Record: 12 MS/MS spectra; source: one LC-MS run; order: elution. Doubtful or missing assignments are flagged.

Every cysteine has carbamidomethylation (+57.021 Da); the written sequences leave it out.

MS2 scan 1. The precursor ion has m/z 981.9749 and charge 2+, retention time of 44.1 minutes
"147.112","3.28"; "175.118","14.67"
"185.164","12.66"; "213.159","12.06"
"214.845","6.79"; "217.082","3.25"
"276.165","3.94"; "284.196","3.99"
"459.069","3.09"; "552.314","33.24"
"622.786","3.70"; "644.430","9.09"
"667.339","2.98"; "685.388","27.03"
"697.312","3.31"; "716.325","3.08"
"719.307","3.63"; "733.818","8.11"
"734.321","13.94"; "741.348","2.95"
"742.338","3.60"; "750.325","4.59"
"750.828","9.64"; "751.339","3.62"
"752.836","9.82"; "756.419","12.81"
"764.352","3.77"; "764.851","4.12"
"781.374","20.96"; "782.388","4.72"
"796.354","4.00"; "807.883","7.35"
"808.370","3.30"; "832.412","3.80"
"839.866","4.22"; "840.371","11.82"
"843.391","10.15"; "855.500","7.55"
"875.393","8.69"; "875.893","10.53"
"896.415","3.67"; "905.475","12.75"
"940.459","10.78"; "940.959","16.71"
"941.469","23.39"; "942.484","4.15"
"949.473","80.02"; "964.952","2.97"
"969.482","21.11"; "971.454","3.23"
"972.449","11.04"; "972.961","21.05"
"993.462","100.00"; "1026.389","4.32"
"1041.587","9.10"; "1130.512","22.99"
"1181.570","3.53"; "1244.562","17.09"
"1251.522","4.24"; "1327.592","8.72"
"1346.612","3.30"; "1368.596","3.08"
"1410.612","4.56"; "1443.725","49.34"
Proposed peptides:
1. LVASSLM(ox)NHPDNDYLTR isolated at M+1 (99%)
PTMs: oxidation on M7; Matched intensity: 63%; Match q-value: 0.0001; Species: Nasonia vitripennis; Stretches of unproven order: L1-V2, L6-M7, Y14-L15
Explained peaks:
* 993.462 = y8+
* 949.473 = p-CH4SO++
* 552.314 = y4+
* 1130.512 = y9+
* 969.482 = b9+
* 972.961 = p-NH3++
* 781.374 = y6+
* 1244.562 = y10+
* 175.118 = y1+
* 905.475 = b9-CH4SO+
* 185.164 = a2+
* 213.159 = b2+
* 840.371 = y14++ 13C
* 972.449 = p-H2O++
* 875.893 = y15++ 13C
* 843.391 = y15-CH4SO++
* 752.836 = y12++
* 1327.592 = y11-CH4SO+
* 875.393 = y15++
* 1410.612 = b13+
* 839.866 = y14++
* 796.354 = y13++
* 284.196 = b3+
* 276.165 = y2+
* 832.412 = b8+
* 764.352 = y6-NH3+
* 622.786 = y10++
* 896.415 = y7+
* 1181.570 = b11+
* 697.312 = b13-NH3++
* 667.339 = y5+

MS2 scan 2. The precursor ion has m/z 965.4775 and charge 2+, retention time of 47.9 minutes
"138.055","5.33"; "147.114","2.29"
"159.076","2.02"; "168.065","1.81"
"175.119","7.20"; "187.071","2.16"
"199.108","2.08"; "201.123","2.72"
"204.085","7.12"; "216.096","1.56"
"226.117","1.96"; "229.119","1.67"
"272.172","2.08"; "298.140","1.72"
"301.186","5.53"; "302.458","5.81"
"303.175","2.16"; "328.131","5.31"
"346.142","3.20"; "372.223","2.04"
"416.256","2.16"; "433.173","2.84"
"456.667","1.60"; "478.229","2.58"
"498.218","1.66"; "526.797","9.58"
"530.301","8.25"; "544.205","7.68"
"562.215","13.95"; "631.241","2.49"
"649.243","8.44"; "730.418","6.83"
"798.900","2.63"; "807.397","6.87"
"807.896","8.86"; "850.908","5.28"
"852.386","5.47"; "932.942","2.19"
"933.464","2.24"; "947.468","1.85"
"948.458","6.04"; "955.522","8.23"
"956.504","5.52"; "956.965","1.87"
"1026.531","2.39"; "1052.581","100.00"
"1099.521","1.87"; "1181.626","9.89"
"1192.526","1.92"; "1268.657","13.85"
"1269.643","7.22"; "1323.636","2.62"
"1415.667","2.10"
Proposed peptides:
1. EVSPTM(ox)SEPPQSLNLQR isolated at M+1 (99%)
PTMs: oxidation on M6; Matched intensity: 69%; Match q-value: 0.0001; Species: Nasonia vitripennis; Stretches of unproven order: E1-V2, P4-T5, P10-Q11, S12-L13
Explained peaks:
* 1052.581 = y9+
* 562.215 = int(PTM(ox)SE)
* 1268.657 = y11+
* 1181.626 = y10+
* 526.797 = y9++
* 807.896 = y14++ 13C
* 530.301 = y4+
* 955.522 = y8+
* 175.119 = y1+
* 807.397 = y14++
* 730.418 = y6+
* 328.131 = int(PTM(ox)-H2O)
* 850.908 = y15++
* 346.142 = int(PTM(ox))
* 433.173 = int(SPTM(ox))
* 201.123 = a2+
* 798.900 = y14-NH3++
* 416.256 = y3+
* 303.175 = y2+
* 1415.667 = y12+
* 199.108 = int(PT)
* 226.117 = int(PQ)
* 298.140 = b3-H2O+
* 229.119 = b2+
* 216.096 = int(QS)

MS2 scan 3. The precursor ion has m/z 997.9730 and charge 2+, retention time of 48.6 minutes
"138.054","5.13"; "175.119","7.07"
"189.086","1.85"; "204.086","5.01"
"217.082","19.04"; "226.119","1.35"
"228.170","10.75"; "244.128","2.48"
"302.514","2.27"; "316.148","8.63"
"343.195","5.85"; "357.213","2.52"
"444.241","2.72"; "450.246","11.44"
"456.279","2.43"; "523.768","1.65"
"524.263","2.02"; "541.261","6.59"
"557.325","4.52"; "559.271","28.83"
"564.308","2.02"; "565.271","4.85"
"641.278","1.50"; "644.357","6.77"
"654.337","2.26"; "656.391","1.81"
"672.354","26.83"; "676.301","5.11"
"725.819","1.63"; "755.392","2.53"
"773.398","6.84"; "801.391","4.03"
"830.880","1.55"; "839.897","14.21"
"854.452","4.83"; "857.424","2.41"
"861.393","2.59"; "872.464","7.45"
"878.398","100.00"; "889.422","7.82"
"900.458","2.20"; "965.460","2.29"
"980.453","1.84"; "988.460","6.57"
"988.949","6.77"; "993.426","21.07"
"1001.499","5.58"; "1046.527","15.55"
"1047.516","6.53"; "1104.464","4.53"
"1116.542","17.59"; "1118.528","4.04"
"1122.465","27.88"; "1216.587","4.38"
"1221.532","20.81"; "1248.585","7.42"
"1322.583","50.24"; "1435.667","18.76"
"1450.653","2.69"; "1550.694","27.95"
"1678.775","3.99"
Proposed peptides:
1. SEVKDITVEDPSEDFQR isolated at M+1 (99%)
PTMs: none; Matched intensity: 86%; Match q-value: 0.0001; Species: Nasonia vitripennis; Stretches of unproven order: S1-E2, P11-E13, F15-Q16
Explained peaks:
* 878.398 = y7+
* 1322.583 = y11+
* 559.271 = b5+
* 1550.694 = y13+
* 1122.465 = y9+
* 672.354 = b6+
* 993.426 = y8+
* 1221.532 = y10+
* 217.082 = b2+
* 1435.667 = y12+
* 1116.542 = b10+
* 839.897 = y14++
* 450.246 = y3+
* 228.170 = int(VK)
* 316.148 = b3+
* 889.422 = y15++
* 872.464 = b8+
* 175.119 = y1+
* 773.398 = b7+
* 644.357 = a6+
* 988.949 = p-NH3++
* 541.261 = b5-H2O+
* 988.460 = p-H2O++
* 343.195 = int(VKD)
* 1001.499 = b9+
* 676.301 = y5-H2O+
* 565.271 = y4+
* 854.452 = b8-H2O+
* 1104.464 = y9-H2O+
* 1678.775 = y14+
* 444.241 = b4+
* 755.392 = b7-H2O+
* 357.213 = int(EVK)
* 244.128 = int(KD)
* 456.279 = int(VKDI)
* 654.337 = b6-H2O+
* 189.086 = a2+
* 830.880 = y14-H2O++

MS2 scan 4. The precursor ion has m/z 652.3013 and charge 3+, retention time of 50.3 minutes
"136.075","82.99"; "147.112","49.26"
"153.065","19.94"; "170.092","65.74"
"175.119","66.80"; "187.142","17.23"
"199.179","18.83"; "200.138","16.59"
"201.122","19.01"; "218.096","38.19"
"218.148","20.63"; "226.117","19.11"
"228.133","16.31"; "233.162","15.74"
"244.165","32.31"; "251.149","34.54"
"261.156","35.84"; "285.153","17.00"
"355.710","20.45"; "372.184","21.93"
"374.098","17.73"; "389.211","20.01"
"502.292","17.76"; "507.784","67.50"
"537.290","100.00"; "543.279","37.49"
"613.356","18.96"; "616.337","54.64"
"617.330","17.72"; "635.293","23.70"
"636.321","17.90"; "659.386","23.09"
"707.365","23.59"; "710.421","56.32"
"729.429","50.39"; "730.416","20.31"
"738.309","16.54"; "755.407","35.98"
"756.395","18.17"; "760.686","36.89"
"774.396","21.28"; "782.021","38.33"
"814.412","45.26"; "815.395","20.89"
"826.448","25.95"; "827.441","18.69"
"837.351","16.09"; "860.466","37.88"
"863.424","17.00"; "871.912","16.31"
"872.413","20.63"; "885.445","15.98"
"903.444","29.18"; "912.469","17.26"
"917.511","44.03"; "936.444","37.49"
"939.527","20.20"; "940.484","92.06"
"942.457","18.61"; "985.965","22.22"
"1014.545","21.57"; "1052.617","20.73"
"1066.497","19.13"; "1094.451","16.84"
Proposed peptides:
1. MSM(ox)KEVEDEMLNIQNK (60%)
2. M(ox)SMKEVEDEMLNIQNK (30%)
Species: Nasonia vitripennis
Explained peaks for the leading candidate:
* 616.337 = y5+
* 729.429 = y6+
* 147.112 = y1+
* 860.466 = y7+
* 261.156 = y2+
* 372.184 = y3-NH3+
* 389.211 = y3+
* 502.292 = y4+

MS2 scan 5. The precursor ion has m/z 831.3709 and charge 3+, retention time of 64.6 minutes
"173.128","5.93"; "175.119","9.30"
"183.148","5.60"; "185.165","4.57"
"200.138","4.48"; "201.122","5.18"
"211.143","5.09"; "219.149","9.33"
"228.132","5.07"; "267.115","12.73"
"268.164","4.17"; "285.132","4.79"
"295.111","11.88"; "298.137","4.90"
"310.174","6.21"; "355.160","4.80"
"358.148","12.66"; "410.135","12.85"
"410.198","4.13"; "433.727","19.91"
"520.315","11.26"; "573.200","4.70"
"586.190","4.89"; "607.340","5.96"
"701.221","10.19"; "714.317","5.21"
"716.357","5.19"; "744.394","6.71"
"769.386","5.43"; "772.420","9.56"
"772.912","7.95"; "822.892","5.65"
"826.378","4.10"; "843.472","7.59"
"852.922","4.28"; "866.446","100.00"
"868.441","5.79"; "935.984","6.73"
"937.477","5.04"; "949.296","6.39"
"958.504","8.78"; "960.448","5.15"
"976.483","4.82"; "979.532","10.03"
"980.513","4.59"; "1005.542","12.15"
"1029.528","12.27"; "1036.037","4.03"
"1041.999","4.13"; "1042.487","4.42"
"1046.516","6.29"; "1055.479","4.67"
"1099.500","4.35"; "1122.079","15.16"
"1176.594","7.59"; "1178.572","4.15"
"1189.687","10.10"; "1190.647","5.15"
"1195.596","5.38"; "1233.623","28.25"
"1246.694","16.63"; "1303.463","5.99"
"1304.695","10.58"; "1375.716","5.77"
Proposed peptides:
1. M(ox)FDYTDCPAEGPLLPGSHAIER (90%)
PTMs: oxidation on M1; Matched intensity: 49%; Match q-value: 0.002; Species: Nasonia vitripennis; Stretches of unproven order: M1-F2, T5-C7, P8-A9, P12-L13, G16-E21
Explained peaks:
* 866.446 = y8+
* 433.727 = y8++
* 1246.694 = y12+
* 410.135 = b3+
* 267.115 = a2+
* 295.111 = b2+
* 1189.687 = y11+
* 979.532 = y9+
* 772.420 = y15++
* 175.119 = y1+
* 949.296 = b7+
* 1303.463 = b11+
* 607.340 = y5-H2O+
* 1375.716 = y13+
* 183.148 = int(PL-CO)
* 769.386 = y7+
* 211.143 = int(PL)
* 298.137 = int(PAE)
* 355.160 = int(PAEG)
* 573.200 = b4+
* 1099.500 = y20++
* 268.164 = int(GPL)
* 1041.999 = y19++

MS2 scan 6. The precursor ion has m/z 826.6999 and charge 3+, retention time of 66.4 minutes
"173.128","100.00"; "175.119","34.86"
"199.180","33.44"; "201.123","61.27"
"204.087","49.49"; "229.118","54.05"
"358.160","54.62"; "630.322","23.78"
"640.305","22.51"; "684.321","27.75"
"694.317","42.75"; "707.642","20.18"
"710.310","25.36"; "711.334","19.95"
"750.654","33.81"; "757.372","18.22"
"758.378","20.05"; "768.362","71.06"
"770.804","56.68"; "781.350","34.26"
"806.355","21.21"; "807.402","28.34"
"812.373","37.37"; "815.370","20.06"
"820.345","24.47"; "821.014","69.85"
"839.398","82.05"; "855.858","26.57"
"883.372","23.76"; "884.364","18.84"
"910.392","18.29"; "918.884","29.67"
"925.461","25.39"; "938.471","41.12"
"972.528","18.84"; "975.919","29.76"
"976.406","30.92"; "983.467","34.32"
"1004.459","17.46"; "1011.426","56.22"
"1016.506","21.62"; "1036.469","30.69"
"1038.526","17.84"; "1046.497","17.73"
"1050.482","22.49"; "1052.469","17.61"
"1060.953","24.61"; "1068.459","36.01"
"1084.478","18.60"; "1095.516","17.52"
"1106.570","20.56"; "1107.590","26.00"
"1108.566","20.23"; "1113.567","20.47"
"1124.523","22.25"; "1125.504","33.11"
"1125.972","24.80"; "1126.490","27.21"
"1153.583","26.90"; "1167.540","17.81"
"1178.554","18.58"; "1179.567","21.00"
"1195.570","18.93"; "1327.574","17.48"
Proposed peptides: none found

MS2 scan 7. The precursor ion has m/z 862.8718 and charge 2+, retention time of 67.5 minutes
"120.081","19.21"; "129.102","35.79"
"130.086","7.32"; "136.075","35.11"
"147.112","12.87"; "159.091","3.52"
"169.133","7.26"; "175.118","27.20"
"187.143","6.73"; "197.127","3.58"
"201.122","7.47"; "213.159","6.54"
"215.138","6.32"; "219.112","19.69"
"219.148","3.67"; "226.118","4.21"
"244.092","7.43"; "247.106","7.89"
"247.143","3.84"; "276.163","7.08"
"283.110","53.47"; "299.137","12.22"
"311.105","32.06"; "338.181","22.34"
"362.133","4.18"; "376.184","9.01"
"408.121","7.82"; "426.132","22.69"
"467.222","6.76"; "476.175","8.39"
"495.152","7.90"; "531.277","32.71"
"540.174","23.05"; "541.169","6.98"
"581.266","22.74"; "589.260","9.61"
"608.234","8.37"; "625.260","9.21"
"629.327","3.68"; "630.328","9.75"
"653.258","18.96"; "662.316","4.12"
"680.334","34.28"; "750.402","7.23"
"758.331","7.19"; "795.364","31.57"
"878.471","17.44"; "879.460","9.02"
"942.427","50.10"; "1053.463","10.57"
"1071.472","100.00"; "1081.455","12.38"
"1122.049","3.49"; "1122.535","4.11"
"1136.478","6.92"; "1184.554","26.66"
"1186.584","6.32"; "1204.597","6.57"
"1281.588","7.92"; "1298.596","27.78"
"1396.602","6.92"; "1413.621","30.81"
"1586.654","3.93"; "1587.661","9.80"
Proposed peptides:
1. M(ox)YDNIEFDVNEYR isolated at M+1 (99%)
PTMs: oxidation on M1; Matched intensity: 66%; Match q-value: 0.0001; Species: Nasonia vitripennis; Stretches of unproven order: M1-Y2
Explained peaks:
* 1071.472 = y8+
* 283.110 = a2+
* 942.427 = y7+
* 136.075 = imm(Y)
* 680.334 = y5+
* 311.105 = b2+
* 795.364 = y6+
* 1413.621 = y11+
* 1298.596 = y10+
* 175.118 = y1+
* 1184.554 = y9+
* 540.174 = b4+
* 581.266 = y4+
* 426.132 = b3+
* 338.181 = y2+
* 120.081 = imm(F)
* 653.258 = b5+
* 1053.463 = y8-H2O+
* 589.260 = b5-CH4SO+
* 625.260 = a5+
* 476.175 = b4-CH4SO+
* 247.106 = b2-CH4SO+
* 408.121 = b3-H2O+
* 244.092 = int(NE)
* 1396.602 = y11-NH3+
* 467.222 = y3+
* 362.133 = b3-CH4SO+

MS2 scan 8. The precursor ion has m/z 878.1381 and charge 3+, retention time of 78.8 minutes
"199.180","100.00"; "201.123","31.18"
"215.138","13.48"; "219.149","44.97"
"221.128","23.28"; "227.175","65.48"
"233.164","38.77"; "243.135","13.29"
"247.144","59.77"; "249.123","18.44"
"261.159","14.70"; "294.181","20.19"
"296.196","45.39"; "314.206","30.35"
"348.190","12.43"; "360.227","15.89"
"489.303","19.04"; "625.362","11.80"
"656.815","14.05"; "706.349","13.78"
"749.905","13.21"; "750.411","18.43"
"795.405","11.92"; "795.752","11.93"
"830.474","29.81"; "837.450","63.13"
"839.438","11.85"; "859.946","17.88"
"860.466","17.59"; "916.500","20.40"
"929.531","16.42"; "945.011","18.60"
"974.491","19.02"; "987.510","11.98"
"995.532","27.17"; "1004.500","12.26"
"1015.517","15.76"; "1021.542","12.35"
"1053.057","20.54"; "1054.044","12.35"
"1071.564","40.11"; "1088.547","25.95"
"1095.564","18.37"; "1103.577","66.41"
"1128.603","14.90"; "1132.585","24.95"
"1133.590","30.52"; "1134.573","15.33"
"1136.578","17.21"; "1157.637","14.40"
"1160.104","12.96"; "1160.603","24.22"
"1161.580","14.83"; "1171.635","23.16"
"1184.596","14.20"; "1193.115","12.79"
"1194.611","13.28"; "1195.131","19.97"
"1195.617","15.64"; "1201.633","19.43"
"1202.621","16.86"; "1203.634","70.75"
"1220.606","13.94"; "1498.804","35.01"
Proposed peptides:
1. VFIELCNKQPSIINHPDLAFFK isolated at M+2 (95%)
PTMs: only the fixed ones; Matched intensity: 38%; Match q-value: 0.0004; Species: Nasonia vitripennis; Stretches of unproven order: V1-F2, L5-Q9, P10-I12, N14-H15, P16-D17, L18-A19, F21-K22
Explained peaks:
* 837.450 = y7+
* 247.144 = b2+
* 296.196 = int(SII-H2O)
* 219.149 = a2+
* 1071.564 = y18++
* 1498.804 = y13+
* 1133.590 = b9+ 13C
* 314.206 = int(SII)
* 1088.547 = y9+
* 1132.585 = b9+
* 1160.603 = b20-NH3++
* 221.128 = y3++
* 294.181 = y2+
* 1201.633 = y10+
* 750.411 = y13++ 13C
* 1095.564 = b19++
* 360.227 = b3+
* 1184.596 = y10-NH3+
* 749.905 = y13++
* 1160.104 = b20-H2O++
* 625.362 = y5+

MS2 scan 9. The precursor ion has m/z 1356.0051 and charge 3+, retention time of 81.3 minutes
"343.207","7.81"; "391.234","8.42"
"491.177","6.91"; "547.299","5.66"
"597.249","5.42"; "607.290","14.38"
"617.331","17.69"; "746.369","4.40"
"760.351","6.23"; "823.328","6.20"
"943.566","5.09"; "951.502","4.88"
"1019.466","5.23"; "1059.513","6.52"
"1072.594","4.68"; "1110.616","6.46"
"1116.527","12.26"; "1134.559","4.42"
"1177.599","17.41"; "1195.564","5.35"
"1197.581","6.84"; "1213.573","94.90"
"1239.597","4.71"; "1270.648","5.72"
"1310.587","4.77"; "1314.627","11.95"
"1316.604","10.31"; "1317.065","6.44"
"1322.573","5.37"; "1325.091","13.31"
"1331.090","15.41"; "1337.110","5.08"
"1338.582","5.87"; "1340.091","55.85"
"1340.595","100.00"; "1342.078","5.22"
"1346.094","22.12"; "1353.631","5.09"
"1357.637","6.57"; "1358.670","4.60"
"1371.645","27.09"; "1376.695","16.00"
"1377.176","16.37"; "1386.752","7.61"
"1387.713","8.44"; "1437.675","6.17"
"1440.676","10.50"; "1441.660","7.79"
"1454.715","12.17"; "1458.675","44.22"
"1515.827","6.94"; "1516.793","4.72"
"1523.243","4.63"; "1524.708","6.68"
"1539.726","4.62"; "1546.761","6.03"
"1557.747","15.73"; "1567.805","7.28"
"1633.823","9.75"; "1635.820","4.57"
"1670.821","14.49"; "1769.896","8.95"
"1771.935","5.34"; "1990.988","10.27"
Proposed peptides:
1. YLPSQLKIETNVCSPDYDGIVLVSGTPPGSEEPEPFK isolated at M+3 (90%)
PTMs: only the fixed ones; Matched intensity: 45%; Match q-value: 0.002; Stretches of unproven order: Y1-I8, T10-V12, C13-S14, P15-I20, G29-E31, P33-E34, P35-K37
Explained peaks:
* 1213.573 = y11+
* 1458.675 = y14+
* 1371.645 = y13+
* 617.331 = y5+
* 1557.747 = y15+
* 1670.821 = y16+
* 607.290 = y11++
* 1116.527 = y10+
* 1314.627 = y12+
* 1440.676 = y14-H2O+
* 1990.988 = b17-H2O+
* 1633.823 = b14+
* 1769.896 = y17+
* 391.234 = y3+
* 1441.660 = y14-NH3+
* 1386.752 = b12+
* 491.177 = int(PDYD)
* 1270.648 = b11-NH3+
* 597.249 = int(PPGSEE)
* 1195.564 = y11-H2O+
* 1019.466 = y9+
* 943.566 = b8+
* 1353.631 = y13-H2O+
* 1072.594 = b9+
* 1539.726 = y15-H2O+
* 746.369 = y6+

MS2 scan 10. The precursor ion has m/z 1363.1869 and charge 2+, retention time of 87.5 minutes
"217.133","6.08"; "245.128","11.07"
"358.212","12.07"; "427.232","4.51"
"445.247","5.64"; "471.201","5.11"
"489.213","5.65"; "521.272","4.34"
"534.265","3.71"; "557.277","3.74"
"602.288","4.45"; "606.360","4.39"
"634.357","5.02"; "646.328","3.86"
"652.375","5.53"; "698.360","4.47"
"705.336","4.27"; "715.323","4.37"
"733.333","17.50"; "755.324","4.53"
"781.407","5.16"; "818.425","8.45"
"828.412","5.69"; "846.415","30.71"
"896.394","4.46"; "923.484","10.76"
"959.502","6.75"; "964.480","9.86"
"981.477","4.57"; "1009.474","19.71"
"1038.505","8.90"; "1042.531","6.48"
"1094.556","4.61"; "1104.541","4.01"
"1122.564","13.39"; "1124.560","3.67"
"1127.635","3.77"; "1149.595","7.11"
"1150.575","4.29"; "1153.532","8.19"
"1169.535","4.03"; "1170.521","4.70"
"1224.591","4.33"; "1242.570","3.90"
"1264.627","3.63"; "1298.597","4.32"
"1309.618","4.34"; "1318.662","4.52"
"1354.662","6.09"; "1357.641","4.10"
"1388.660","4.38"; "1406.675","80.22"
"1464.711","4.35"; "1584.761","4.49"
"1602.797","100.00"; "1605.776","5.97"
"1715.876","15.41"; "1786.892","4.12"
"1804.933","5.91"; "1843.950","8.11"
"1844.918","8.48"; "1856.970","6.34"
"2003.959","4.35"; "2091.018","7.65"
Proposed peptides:
1. LYPFLSCGALPVPGVDDAAEFASTVK isolated at M+1 (99%)
PTMs: only the fixed ones; Matched intensity: 61%; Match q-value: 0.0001; Stretches of unproven order: L1-Y2, P3-F4, P11-V12, G14-V15, F21-K26
Explained peaks:
* 1602.797 = y16+
* 1406.675 = y14+
* 1009.474 = b9+
* 1715.876 = y17+
* 1122.564 = b10+
* 358.212 = int(PFL)
* 245.128 = int(PF)
* 923.484 = y9+
* 1038.505 = y10+
* 1153.532 = y11+
* 1843.950 = y19+
* 2091.018 = y21+
* 217.133 = int(PF-CO)
* 652.375 = y6+
* 781.407 = y7+
* 634.357 = b5+
* 981.477 = a9+
* 1318.662 = b12+
* 1584.761 = y16-H2O+
* 606.360 = a5+
* 1388.660 = y14-H2O+
* 2003.959 = y20+
* 521.272 = b4+
* 1309.618 = y13+
* 1224.591 = y24++
* 1786.892 = y18+
* 1104.541 = b10-H2O+

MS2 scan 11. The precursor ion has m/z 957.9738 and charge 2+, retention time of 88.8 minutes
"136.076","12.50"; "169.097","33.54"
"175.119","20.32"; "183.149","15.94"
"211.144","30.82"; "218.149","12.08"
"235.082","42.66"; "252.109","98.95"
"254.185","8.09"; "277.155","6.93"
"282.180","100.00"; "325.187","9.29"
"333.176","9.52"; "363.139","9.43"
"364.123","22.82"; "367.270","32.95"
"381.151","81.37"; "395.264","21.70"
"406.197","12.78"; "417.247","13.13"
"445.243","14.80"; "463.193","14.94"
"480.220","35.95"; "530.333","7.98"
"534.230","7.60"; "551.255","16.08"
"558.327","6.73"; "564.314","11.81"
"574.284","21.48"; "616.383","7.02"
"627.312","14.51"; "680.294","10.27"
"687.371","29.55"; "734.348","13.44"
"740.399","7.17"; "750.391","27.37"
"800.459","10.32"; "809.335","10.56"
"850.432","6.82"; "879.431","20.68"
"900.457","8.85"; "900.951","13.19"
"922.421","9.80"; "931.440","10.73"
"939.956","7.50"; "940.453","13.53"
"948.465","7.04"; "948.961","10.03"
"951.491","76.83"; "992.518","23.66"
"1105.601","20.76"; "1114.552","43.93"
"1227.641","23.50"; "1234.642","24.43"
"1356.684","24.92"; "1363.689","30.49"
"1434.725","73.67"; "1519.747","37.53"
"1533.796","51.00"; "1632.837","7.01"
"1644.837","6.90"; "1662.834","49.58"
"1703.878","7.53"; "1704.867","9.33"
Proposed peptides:
1. NHEVAEELLEWFLER isolated at M+1 (99%)
PTMs: none; Matched intensity: 52%; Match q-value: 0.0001; Species: Nasonia vitripennis; Stretches of unproven order: L13-E14
Explained peaks:
* 252.109 = b2+
* 381.151 = b3+
* 1434.725 = y11+
* 1533.796 = y12+
* 1662.834 = y13+
* 235.082 = b2-NH3+
* 480.220 = b4+
* 1363.689 = y10+
* 750.391 = y5+
* 1234.642 = y9+
* 992.518 = y7+
* 364.123 = b3-NH3+
* 1105.601 = y8+
* 879.431 = y6+
* 175.119 = y1+
* 551.255 = b5+
* 463.193 = b4-NH3+
* 900.951 = y14++ 13C
* 417.247 = y3+
* 564.314 = y4+
* 809.335 = b7+
* 680.294 = b6+
* 948.961 = p-NH3++
* 922.421 = b8+
* 363.139 = b3-H2O+
* 900.457 = y14++
* 534.230 = b5-NH3+
* 948.465 = p-H2O++
* 1644.837 = y13-H2O+

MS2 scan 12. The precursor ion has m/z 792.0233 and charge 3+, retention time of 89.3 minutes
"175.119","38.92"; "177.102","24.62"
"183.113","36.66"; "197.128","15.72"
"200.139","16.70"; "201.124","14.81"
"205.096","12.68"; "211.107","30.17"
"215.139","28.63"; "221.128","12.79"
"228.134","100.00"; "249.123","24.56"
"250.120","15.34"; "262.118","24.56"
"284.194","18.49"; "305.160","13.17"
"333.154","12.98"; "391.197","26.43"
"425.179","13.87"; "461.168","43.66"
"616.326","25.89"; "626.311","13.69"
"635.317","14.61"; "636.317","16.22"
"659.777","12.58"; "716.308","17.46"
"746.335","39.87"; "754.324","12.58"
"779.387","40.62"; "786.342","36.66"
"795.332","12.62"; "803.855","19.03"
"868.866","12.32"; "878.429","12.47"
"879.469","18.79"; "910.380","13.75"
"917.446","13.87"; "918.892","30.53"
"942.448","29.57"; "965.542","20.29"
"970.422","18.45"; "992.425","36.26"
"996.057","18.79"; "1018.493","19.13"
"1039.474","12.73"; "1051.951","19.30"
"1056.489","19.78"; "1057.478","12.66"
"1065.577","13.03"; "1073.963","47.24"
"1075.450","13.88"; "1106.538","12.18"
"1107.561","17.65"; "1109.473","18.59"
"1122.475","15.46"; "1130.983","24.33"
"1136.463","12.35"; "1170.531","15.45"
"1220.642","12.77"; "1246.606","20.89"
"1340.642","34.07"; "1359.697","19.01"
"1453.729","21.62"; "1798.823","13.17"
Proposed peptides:
1. LNYFTEDIGLNNYYFFFR plus a potassium ion in place of a proton (+37.956 Da), site not determined (90%)
Species: Nasonia vitripennis
Explained peaks:
* 228.134 = b2+
* 1073.963 = y16++
* 779.387 = y5+
* 175.119 = y1+
* 786.342 = p-NH3+++
* 992.425 = y15++
* 1340.642 = y10+
* 918.892 = y14++
* 211.107 = b2-NH3+
* 942.448 = y6+
* 391.197 = b3+
* 616.326 = y4+
* 249.123 = int(FT)
* 1130.983 = y17++
* 1453.729 = y11+
* 1056.489 = y7+
* 803.855 = y12++
* 284.194 = int(IGL)
* 716.308 = y16+++
* 200.139 = a2+
* 1122.475 = y17-NH3++
* 1170.531 = y8+
* 425.179 = int(NYF)
* 910.380 = y14-NH3++
* 305.160 = y2-NH3+
* 221.128 = int(FT-CO)
* 1039.474 = y7-NH3+
* 795.332 = y12-NH3++
* 754.324 = y17+++

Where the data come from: The analysed material came from Nasonia vitripennis. Digest: trypsin. The mass spectrometer used for acquisition was Q Exactive HF.